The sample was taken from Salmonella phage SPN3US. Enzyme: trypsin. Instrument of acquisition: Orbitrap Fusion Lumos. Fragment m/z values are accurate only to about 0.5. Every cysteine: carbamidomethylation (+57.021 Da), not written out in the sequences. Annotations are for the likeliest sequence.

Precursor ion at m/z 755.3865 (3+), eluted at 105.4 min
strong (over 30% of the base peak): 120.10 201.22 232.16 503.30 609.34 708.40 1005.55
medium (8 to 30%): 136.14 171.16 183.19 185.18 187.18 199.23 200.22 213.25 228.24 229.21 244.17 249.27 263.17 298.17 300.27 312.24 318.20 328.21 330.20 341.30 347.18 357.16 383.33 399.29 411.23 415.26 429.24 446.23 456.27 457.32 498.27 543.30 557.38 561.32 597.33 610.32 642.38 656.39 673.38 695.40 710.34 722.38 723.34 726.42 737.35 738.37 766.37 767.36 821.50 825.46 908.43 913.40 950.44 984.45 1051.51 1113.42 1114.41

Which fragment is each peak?
120.10 -> Imm-F, 201.22 -> a2, 229.21 -> b2, 232.16 -> y2, 300.27 -> a3, 328.21 -> b3, 330.20 -> y3-17, 347.18 -> y3, 411.23 -> y7^2+, 415.26 -> b4, 503.30 -> y9^2+, 543.30 -> y5-18, 561.32 -> y5, 609.34 -> b6-18, 610.32 -> b6-18 isotope, 708.40 -> y6, 722.38 -> b14^2+, 726.42 -> b7, 821.50 -> y7, 825.46 -> b8, 908.43 -> y8, 1005.55 -> y9

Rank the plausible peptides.
1. LDVSPDVVFDATPSLFTLDGR [almost certain, 99%]

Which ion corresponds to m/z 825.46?
The ion b8 accounts for m/z 825.46: the first 8 residues (LDVSPDVV), charge 1+.